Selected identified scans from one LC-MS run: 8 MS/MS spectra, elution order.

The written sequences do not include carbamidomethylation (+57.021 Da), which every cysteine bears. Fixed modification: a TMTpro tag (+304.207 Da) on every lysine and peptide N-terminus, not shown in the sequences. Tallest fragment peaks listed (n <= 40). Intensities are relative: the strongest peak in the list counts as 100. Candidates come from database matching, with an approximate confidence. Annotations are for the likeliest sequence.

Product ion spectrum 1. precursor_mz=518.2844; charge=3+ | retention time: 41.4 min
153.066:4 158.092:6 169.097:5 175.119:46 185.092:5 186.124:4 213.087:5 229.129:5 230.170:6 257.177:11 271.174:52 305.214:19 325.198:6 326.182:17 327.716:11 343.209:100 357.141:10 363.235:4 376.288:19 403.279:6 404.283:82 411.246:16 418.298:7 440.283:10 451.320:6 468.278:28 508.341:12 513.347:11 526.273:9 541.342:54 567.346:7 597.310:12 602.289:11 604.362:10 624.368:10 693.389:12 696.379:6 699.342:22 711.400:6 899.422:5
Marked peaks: 175.119: y1; 343.209: y3; 602.289: y6; 699.342: y7; 899.422: y9; 404.283: b1; 541.342: b2; 271.174: b2^2; 327.716: b3^2; 363.235: b4^2; 158.092: y1-17; 229.129: y2-17; 325.198: y3-18; 326.182: y3-17; 376.288: a1; 513.347: a2; 169.097: int. PA; 185.092: int. PS; 213.087: int. DP; 357.141: int. PSGD; 305.214: whole tag
Best hit: VHLAEPSGDPAR
Est. probability: 0.99
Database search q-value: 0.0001
Precursor neutral mass: 1551.831 Da

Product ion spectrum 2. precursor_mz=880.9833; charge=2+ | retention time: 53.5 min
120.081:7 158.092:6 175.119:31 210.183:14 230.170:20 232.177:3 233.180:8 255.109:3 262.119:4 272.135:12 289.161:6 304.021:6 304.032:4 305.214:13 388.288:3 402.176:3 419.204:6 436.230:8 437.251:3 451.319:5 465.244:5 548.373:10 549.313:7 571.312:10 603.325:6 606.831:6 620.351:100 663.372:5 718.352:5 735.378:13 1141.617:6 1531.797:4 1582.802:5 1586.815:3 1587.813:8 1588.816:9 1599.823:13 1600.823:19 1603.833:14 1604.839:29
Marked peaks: 175.119: y1; 289.161: y2; 436.230: y3; 549.313: y4; 620.351: y5; 735.378: y6; 465.244: b1; 1141.617: b4; 571.312: b4^2; 606.831: b5^2; 663.372: b6^2; 158.092: y1-17; 272.135: y2-17; 419.204: y3-17; 603.325: y5-17; 718.352: y6-17; 437.251: a1; 262.119: int. FN; 120.081: F immonium; 305.214: whole tag
Best hit: CKEDAIFNR
Est. probability: 0.99
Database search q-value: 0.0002
Precursor neutral mass: 1759.952 Da

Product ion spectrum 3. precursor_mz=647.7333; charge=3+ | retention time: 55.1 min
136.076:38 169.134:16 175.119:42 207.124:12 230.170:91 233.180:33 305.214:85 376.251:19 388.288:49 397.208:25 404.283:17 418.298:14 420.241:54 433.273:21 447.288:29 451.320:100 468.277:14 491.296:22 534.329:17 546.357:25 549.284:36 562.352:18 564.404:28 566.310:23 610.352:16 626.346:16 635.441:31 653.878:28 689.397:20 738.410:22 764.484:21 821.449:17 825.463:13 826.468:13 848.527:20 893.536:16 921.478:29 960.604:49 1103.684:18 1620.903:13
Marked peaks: 451.320: y1; 564.404: y2; 635.441: y3; 764.484: y4; 960.604: y6; 420.241: b1; 549.284: b2; 491.296: b3^2; 653.878: b6^2; 689.397: b7^2; 397.208: int. PVEA; 305.214: whole tag
Best hit: DEKPVEAIK
Est. probability: 0.99
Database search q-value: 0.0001
Precursor neutral mass: 1940.178 Da

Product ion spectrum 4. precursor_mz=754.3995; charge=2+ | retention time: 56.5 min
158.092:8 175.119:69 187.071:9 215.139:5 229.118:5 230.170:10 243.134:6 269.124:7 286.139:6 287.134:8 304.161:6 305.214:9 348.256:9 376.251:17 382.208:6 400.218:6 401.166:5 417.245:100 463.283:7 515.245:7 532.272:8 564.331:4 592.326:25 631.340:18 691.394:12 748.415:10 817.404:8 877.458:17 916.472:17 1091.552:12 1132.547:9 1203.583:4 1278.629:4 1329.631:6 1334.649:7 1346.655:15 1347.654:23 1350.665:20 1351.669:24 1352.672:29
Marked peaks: 175.119: y1; 304.161: y2; 417.245: y3; 532.272: y4; 631.340: y5; 817.404: y7; 916.472: y8; 1132.547: y10; 376.251: b1; 463.283: b2; 592.326: b3; 691.394: b4; 748.415: b5; 877.458: b6; 1091.552: b8; 158.092: y1-17; 287.134: y2-17; 400.218: y3-17; 515.245: y4-17; 348.256: a1; 564.331: a3; 187.071: int. GE; 215.139: int. LE-28; 229.118: int. EV; 243.134: int. LE; 286.139: int. EVG; 401.166: int. GEVD; 305.214: whole tag
Best hit: ASEVGEVDLER
Est. probability: 0.99
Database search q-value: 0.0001
Precursor neutral mass: 1506.784 Da

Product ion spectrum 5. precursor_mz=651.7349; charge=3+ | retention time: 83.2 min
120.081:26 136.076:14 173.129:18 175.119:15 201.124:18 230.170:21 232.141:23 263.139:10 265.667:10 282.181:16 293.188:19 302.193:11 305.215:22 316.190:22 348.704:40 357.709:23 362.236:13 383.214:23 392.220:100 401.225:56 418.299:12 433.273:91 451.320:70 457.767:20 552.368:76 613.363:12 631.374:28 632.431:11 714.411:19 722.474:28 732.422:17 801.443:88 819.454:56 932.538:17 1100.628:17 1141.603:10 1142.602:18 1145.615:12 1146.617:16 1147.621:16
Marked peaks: 451.320: y1; 552.368: y2; 722.474: y4; 362.236: b1; 433.273: b2; 631.374: b4; 732.422: b5; 819.454: b6; 932.538: b7; 613.363: b4-18; 714.411: b5-18; 801.443: b6-18; 1100.628: b9-18; 173.129: int. SL-28; 201.124: int. SL; 305.215: whole tag
Best hit: GAPTTSLVSIAVTK
Est. probability: 0.99
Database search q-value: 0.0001
Precursor neutral mass: 1952.183 Da

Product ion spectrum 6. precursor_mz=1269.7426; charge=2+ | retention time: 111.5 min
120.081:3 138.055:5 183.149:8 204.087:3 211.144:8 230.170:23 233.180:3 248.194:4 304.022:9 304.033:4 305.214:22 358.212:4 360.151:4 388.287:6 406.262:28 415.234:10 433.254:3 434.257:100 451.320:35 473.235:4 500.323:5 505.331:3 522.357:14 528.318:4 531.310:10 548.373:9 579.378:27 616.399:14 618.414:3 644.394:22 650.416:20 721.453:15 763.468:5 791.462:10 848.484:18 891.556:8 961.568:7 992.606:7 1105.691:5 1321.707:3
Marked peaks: 451.320: y1; 522.357: y2; 579.378: y3; 650.416: y4; 721.453: y5; 891.556: y7; 992.606: y8; 1105.691: y9; 434.257: b1; 531.310: b2; 644.394: b3; 791.462: b4; 848.484: b5; 961.568: b6; 505.331: y2-17; 406.262: a1; 616.399: a3; 763.468: a4; 183.149: int. PL-28; 211.144: int. PL; 358.212: int. PLF; 360.151: int. STGN; 415.234: int. PLFG; 528.318: int. PLFGI; 120.081: F immonium; 305.214: whole tag
Best hit: EPLFGISTGNIITGLAAGAK
Est. probability: 0.99
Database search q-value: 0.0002
Precursor neutral mass: 2537.471 Da

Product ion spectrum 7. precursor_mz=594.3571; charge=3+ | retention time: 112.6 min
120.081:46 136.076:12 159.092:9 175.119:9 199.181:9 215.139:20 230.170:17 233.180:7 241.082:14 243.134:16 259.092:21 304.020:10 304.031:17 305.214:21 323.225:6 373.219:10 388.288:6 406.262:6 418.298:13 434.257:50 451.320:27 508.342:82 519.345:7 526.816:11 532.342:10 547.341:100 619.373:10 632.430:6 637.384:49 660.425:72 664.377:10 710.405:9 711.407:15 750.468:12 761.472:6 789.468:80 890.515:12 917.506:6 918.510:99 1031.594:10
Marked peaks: 451.320: y1; 508.342: y2; 637.384: y3; 750.468: y4; 434.257: b1; 547.341: b2; 660.425: b3; 789.468: b4; 918.510: b5; 1031.594: b6; 619.373: y3-18; 406.262: a1; 519.345: a2; 632.430: a3; 761.472: a4; 890.515: a5; 215.139: int. LE-28; 241.082: int. EE-18; 243.134: int. LE; 259.092: int. EE; 305.214: whole tag
Best hit: ELLEELLEGK
Est. probability: 0.99
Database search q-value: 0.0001
Precursor neutral mass: 1780.049 Da

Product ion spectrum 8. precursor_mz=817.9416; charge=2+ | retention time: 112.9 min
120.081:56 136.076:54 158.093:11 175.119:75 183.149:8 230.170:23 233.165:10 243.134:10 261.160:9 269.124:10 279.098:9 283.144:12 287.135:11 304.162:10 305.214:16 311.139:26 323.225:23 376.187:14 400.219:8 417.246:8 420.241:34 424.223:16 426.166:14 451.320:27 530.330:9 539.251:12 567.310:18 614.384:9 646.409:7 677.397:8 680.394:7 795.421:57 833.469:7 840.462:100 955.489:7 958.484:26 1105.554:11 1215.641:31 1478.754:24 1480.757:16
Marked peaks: 175.119: y1; 304.162: y2; 417.246: y3; 530.330: y4; 677.397: y5; 840.462: y6; 955.489: y7; 1215.641: y9; 420.241: b1; 567.310: b2; 680.394: b3; 795.421: b4; 958.484: b5; 1105.554: b6; 158.093: y1-17; 287.135: y2-17; 400.219: y3-17; 233.165: int. FI-28; 243.134: int. IE; 261.160: int. FI; 279.098: int. DY; 283.144: int. YF-28; 311.139: int. YF; 376.187: int. FID; 424.223: int. YFL; 426.166: int. DYF; 539.251: int. FIDY; 120.081: F immonium; 136.076: Y immonium; 305.214: whole tag
Best hit: DFIDYFLIER
Est. probability: 0.99
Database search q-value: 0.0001
Precursor neutral mass: 1633.869 Da

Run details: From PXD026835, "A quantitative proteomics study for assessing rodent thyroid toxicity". The sample is from Rattus norvegicus. Proteins were proteolysed with trypsin. The instrument was Q Exactive HF, and the fragmentation method was HCD.